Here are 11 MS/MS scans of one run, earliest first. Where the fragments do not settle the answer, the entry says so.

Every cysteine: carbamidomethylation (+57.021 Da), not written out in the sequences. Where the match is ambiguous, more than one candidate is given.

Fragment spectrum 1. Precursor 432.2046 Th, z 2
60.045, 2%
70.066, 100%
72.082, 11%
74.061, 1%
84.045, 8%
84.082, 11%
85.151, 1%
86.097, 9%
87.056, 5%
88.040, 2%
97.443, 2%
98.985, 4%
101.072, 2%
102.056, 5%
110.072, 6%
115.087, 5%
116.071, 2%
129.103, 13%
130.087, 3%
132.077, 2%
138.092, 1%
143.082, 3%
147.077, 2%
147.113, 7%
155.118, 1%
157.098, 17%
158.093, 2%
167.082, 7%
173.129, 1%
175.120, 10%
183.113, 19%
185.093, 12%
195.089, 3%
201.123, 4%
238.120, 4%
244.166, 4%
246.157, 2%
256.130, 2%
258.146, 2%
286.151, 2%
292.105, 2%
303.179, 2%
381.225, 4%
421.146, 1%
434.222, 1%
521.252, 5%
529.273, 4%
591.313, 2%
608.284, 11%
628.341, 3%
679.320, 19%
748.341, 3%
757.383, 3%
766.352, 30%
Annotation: 175.120 y1, 303.179 y2, 434.222 y3, 521.252 y4, 608.284 y5, 679.320 y6, 766.352 y7, 185.093 b2, 256.130 b3, 158.093 y1-17, 286.151 y2-17, 748.341 y7-18, 167.082 b2-18, 238.120 b3-18, 157.098 a2, 60.045 immonium S, 70.066 immonium P, 84.045 immonium Q-17, 101.072 immonium Q
Match: PSASSMQR 99%
Formula: C33H58N12O13S; Protein match: Spectrin beta chain (Sptbn4, Q8VIE5); Protein positions: 1864-1871; Stretches of unproven order: none

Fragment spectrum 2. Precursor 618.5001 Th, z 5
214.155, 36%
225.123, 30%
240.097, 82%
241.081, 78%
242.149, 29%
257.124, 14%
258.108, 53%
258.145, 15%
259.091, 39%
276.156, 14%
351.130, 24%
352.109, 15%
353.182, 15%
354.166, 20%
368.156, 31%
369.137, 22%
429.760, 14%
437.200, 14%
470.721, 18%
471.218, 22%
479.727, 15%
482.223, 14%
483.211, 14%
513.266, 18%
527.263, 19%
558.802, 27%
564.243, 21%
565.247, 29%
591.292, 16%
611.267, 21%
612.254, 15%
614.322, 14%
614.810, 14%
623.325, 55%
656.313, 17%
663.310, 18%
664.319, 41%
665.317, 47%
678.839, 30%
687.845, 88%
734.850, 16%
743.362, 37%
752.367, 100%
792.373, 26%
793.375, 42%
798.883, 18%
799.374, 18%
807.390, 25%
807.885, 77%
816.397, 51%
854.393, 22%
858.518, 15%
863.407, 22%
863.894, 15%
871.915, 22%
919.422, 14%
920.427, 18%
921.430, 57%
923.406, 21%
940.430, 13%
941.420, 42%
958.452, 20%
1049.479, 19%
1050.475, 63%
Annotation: no assignments
Match: no peptide assigned

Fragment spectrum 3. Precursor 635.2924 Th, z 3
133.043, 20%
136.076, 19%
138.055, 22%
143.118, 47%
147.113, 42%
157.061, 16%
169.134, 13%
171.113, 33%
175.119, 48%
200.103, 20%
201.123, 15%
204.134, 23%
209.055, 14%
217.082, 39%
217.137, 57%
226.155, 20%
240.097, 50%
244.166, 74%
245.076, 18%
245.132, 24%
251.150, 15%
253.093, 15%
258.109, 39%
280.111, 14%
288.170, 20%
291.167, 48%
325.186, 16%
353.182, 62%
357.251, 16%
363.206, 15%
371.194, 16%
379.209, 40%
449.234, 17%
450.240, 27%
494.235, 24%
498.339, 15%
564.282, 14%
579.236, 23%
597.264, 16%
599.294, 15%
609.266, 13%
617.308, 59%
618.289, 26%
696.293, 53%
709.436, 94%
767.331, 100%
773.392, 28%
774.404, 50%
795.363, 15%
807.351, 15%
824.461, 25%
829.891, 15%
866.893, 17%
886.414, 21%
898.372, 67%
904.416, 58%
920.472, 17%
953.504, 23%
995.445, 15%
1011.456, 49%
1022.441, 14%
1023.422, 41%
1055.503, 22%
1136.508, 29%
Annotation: 175.119 y1, 904.416 y8, 886.414 y16(2+), 245.132 b2, 217.137 a2
Match: MLVESSNTHPSPDDAFR picked at isotope +1 70%

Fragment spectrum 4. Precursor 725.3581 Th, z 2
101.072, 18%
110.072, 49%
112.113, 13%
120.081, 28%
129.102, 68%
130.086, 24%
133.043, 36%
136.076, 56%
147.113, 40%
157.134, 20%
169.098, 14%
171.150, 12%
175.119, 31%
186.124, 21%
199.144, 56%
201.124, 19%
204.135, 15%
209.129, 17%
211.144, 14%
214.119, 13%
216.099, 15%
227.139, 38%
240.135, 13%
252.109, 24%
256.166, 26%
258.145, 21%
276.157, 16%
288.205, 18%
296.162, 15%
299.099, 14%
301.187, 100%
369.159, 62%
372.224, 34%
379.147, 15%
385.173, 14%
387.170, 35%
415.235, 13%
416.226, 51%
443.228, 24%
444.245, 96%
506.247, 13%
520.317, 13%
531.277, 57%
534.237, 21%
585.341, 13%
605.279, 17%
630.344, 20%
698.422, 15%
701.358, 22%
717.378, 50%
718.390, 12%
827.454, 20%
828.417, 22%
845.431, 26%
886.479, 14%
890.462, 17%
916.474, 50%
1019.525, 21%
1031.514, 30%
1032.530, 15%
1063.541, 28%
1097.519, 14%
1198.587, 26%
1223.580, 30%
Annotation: 147.113 y1, 276.157 y2, 444.245 y4, 531.277 y5, 630.344 y6, 717.378 y7, 845.431 y8, 916.474 y9, 1063.541 y10, 1223.580 y11, 227.139 b2, 387.170 b3, 534.237 b4, 605.279 b5, 129.102 y1-18, 130.086 y1-17, 258.145 y2-18, 828.417 y8-17, 209.129 b2-18, 369.159 b3-18, 112.113 a1, 199.144 a2, 169.098 internal PA, 216.099 internal QS, 385.173 internal SPAE, 101.072 immonium Q, 120.081 immonium F, 133.043 immonium C(cam)
Match: (+26)-LSCFAQSVSPAEK 90%
Protein match: Fascin (Fscn1, Q61553); Protein positions: 119-131; Stretches of unproven order: L1-S2, P10-A11

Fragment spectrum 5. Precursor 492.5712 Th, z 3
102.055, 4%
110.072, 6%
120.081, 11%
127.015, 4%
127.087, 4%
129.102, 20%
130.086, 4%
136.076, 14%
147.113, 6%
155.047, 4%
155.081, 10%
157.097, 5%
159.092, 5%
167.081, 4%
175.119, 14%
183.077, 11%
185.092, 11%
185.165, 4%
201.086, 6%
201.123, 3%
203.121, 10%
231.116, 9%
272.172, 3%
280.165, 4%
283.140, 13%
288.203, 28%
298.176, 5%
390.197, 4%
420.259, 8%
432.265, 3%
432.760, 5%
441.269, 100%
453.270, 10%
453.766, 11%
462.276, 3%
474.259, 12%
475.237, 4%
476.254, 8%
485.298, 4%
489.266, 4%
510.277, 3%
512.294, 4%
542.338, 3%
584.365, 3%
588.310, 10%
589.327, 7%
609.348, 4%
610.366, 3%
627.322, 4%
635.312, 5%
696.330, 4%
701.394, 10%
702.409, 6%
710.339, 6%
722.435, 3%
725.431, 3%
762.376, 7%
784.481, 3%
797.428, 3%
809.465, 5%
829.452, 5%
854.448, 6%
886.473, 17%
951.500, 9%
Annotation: 147.113 y1, 390.197 y3, 489.266 y4, 762.376 y6, 129.102 y1-18, 130.086 y1-17, 696.330 b6-18, 201.086 a2, 102.055 immonium E, 159.092 immonium W
Match: (+26)-DSDELKSWVNEK 35%

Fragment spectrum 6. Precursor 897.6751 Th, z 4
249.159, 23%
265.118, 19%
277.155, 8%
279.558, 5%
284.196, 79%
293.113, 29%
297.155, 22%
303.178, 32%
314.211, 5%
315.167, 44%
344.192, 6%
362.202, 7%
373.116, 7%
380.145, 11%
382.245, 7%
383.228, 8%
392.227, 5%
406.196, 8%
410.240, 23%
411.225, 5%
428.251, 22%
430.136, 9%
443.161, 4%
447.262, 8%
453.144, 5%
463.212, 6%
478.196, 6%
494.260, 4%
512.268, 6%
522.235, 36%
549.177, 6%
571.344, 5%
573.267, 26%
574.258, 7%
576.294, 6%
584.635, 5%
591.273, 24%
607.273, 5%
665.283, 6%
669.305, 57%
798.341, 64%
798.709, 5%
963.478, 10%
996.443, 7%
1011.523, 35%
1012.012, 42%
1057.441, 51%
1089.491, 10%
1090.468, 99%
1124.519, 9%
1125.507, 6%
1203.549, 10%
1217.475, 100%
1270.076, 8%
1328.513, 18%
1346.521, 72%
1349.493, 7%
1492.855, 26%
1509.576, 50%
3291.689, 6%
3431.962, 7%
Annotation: 406.196 y4, 607.273 y6, 963.478 y17(2+), 1012.012 y18(2+), 1270.076 y23(2+), 315.167 b3, 428.251 b4, 297.155 b3-18, 410.240 b4-18, 411.225 b4-17
Match: LNSLLSEYESGPDCPPQN(deam)VHYRPINVNSSDGK 25%; else LNSLLSEYESGPDCPPQNVHYRPIN(deam)VNSSDGK 15%; else LNSLLSEYESGPDCPPQ(deam)NVHYRPINVNSSDGK 10%
These differ only in where the modification sits.

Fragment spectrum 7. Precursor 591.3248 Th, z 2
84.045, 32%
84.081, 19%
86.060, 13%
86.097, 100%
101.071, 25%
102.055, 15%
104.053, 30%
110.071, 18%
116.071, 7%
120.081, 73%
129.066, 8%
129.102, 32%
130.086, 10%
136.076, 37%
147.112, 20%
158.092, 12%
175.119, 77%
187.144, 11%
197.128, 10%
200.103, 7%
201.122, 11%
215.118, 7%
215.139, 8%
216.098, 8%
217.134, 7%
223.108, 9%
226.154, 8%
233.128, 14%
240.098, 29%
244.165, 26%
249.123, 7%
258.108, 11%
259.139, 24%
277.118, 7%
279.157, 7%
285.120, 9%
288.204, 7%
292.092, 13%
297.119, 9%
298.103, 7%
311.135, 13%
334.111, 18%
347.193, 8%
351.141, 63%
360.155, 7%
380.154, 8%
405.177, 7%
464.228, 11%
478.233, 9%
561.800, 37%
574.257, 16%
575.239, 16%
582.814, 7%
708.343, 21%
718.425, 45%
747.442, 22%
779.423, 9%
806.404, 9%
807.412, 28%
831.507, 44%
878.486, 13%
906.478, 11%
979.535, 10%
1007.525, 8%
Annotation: 175.119 y1, 718.425 y6, 831.507 y7, 351.141 b3, 464.228 b4, 708.343 b6, 807.412 b7, 906.478 b8, 1007.525 b9, 158.092 y1-17, 259.139 y2-17, 334.111 b3-17, 779.423 a7, 878.486 a8, 979.535 a9, 582.814 prec-17(2+), 201.122 internal VT, 405.177 internal GD(na)LP, 86.097 immonium L/I, 120.081 immonium F
Match: RGDLPFVVTR with a sodium ion in place of a proton (+21.982 Da); the site is not settled 90%
Protein match: Myosin-9 (Myh9, Q8VDD5); Protein positions: 1923-1932

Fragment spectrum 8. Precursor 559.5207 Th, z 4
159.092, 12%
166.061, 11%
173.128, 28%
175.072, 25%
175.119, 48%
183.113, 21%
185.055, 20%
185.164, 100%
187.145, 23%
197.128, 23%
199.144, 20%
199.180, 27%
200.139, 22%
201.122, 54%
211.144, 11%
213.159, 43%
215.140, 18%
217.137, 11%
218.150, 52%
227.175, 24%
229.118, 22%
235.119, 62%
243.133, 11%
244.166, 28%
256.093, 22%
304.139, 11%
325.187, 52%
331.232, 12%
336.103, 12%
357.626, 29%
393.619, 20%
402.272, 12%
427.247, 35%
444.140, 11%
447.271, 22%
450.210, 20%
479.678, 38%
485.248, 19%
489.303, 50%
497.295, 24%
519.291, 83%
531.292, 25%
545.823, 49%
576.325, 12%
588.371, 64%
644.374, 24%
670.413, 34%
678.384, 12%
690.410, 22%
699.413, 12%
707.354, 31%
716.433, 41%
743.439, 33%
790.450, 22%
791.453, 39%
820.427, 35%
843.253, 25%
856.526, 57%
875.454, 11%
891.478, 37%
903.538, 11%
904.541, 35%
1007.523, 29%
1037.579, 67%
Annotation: 218.150 y2, 331.232 y3, 402.272 y4, 489.303 y5, 588.371 y6, 716.433 y7, 427.247 y8(2+), 1037.579 y10, 519.291 y10(2+), 707.354 y20(3+), 200.139 y2-18, 201.122 y2-17, 699.413 y7-17, 185.055 b2-18, 256.093 b3-18, 175.072 a2, 450.210 internal PSHQ
Match: DSAMIDDTVVIPSHQVSALAK plus a calcium ion in place of two protons (+37.947 Da), site not determined 40%

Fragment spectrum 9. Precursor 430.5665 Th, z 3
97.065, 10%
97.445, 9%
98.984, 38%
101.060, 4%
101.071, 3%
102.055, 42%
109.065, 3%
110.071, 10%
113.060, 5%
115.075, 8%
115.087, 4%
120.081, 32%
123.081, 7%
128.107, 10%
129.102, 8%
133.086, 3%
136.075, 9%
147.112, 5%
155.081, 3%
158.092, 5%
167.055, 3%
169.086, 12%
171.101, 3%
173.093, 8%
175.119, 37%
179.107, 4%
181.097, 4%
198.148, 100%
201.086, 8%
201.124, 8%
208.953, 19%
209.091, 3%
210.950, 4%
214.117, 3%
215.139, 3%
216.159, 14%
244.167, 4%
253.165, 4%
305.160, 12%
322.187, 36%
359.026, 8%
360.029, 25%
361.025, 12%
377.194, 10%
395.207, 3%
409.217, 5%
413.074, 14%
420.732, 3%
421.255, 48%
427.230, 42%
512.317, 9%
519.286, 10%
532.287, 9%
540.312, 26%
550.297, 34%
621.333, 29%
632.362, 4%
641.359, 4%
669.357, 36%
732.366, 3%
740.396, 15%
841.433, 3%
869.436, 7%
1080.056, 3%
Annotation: 175.119 y1, 322.187 y2, 421.255 y3, 550.297 y4, 621.333 y5, 427.230 b3, 214.117 b3(2+), 540.312 b4, 669.357 b5, 740.396 b6, 869.436 b7, 158.092 y1-17, 305.160 y2-17, 532.287 y4-18, 732.366 y6-18, 409.217 b3-18, 128.107 a1, 512.317 a4, 641.359 a5, 173.093 internal EA-28, 201.086 internal EA, 102.055 immonium E, 120.081 immonium F
Match: (ac)-IRDLEAEVFR 75%

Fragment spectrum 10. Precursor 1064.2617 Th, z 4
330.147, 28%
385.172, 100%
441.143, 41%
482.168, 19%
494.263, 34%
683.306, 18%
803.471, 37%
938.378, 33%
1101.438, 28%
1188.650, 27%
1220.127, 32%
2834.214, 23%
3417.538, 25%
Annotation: 494.263 y4, 803.471 y7, 1188.650 y10, 938.378 b8, 1101.438 b9, 330.147 internal PMT, 385.172 internal PGTE
Match: SDSYQEDIYPMTPGTEPALTPDEWLGGINRDPVLM(ox)SLK picked at isotope +2 55%

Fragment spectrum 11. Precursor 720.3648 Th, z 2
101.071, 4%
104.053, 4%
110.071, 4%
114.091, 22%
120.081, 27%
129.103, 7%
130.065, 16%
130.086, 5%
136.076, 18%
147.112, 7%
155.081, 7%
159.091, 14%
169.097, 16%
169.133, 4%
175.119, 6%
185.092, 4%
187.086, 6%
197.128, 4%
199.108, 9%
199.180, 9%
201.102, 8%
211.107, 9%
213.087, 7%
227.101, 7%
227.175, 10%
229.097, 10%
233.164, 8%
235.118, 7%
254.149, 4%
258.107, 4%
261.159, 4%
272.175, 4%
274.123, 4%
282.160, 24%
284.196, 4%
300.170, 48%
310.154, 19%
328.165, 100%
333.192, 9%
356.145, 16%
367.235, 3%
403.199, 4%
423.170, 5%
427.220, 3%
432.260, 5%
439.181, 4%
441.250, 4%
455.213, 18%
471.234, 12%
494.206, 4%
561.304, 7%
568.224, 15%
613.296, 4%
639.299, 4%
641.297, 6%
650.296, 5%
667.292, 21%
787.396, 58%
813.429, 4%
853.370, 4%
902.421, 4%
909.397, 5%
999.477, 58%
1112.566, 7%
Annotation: 147.112 y1, 333.192 y2, 432.260 y3, 561.304 y4, 787.396 y6, 902.421 y7, 999.477 y8, 1112.566 y9, 328.165 b2, 441.250 b3, 129.103 y1-18, 130.086 y1-17, 310.154 b2-18, 114.091 a1, 300.170 a2, 185.092 internal PD-28, 199.108 internal PE-28, 213.087 internal PD, 227.101 internal PE, 356.145 internal PEE, 439.181 internal PDPE, 455.213 internal PEEV, 568.224 internal PDPEE, 667.292 internal PDPEEV, 159.091 immonium W
Match: (ac)-VWIPDPEEVWK 85%
Formula: C70H98N14O19; Stretches of unproven order: V1-W2, P6-E7

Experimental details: The sample comes from Mus musculus. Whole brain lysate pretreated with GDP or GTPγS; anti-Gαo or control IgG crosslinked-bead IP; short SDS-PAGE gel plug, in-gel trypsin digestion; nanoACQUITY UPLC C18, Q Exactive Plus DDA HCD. Proteins were cut into peptides with trypsin. Acquired on Q Exactive Plus with HCD.